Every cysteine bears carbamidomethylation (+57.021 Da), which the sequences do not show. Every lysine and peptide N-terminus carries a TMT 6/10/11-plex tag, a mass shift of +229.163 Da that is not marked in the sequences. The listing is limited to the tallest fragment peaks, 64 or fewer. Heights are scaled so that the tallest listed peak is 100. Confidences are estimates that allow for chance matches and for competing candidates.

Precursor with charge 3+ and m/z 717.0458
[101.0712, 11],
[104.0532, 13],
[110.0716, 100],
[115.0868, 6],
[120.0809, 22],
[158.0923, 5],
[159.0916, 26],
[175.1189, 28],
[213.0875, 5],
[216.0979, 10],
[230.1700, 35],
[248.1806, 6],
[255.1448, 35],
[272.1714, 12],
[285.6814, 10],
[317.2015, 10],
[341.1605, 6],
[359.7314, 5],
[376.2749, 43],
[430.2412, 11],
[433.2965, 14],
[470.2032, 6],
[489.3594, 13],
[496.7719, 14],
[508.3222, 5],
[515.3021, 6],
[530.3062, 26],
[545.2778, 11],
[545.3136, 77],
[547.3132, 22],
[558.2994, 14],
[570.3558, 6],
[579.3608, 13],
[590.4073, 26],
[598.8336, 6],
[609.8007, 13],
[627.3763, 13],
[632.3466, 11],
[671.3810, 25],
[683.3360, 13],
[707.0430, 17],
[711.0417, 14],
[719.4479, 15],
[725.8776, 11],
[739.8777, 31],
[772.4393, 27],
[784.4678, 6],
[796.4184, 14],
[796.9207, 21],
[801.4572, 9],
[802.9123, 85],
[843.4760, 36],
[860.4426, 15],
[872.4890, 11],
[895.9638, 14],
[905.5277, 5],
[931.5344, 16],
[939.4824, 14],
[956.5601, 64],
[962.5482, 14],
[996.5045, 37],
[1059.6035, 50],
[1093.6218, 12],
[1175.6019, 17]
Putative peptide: SLDSWRDEFLIQASPR (99%)
Molecular formula: C93[13C]4H150N25[15N]O29
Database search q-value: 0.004
Source protein: Rab7 (A0A4Y6HT99)
Observed mass: 2148.116 Da
Order taken from the database: L2-D3, W5-R6
Ion assignments:
[101.0712, 11] [Imm-Q],
[104.0532, 13] [?],
[110.0716, 100] [?],
[115.0868, 6] [?],
[120.0809, 22] [Imm-F],
[158.0923, 5] [y1-NH3],
[159.0916, 26] [Imm-W],
[175.1189, 28] [y1],
[213.0875, 5] [?],
[216.0979, 10] [?],
[230.1700, 35] [tag ion],
[248.1806, 6] [?],
[255.1448, 35] [y2-NH3],
[272.1714, 12] [y2],
[285.6814, 10] [?],
[317.2015, 10] [b1],
[341.1605, 6] [?],
[359.7314, 5] [?],
[376.2749, 43] [?],
[430.2412, 11] [y4],
[433.2965, 14] [?],
[470.2032, 6] [?],
[489.3594, 13] [?],
[496.7719, 14] [?],
[508.3222, 5] [?],
[515.3021, 6] [?],
[530.3062, 26] [?],
[545.2778, 11] [b7²⁺],
[545.3136, 77] [b3],
[547.3132, 22] [?],
[558.2994, 14] [y5],
[570.3558, 6] [?],
[579.3608, 13] [?],
[590.4073, 26] [?],
[598.8336, 6] [?],
[609.8007, 13] [b8²⁺],
[627.3763, 13] [?],
[632.3466, 11] [b4],
[671.3810, 25] [y6],
[683.3360, 13] [b9²⁺],
[707.0430, 17] [?],
[711.0417, 14] [p-H2O³⁺],
[719.4479, 15] [?],
[725.8776, 11] [?],
[739.8777, 31] [b10²⁺],
[772.4393, 27] [?],
[784.4678, 6] [y7],
[796.4184, 14] [b11²⁺],
[796.9207, 21] [b11²⁺ iso1],
[801.4572, 9] [?],
[802.9123, 85] [y13²⁺],
[843.4760, 36] [?],
[860.4426, 15] [b12²⁺],
[872.4890, 11] [?],
[895.9638, 14] [b13²⁺],
[905.5277, 5] [?],
[931.5344, 16] [y8],
[939.4824, 14] [b14²⁺],
[956.5601, 64] [?],
[962.5482, 14] [?],
[996.5045, 37] [?],
[1059.6035, 50] [?],
[1093.6218, 12] [?],
[1175.6019, 17] [y10]

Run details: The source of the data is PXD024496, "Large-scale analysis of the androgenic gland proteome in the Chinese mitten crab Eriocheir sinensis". Organism of origin: Eriocheir sinensis. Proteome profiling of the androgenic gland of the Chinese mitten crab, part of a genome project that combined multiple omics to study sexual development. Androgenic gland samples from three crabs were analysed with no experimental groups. Sample conditions: material: androgenic gland. The protein sample was treated with trypsin for digestion. Recorded with HCD fragmentation (instrument: Q Exactive HF).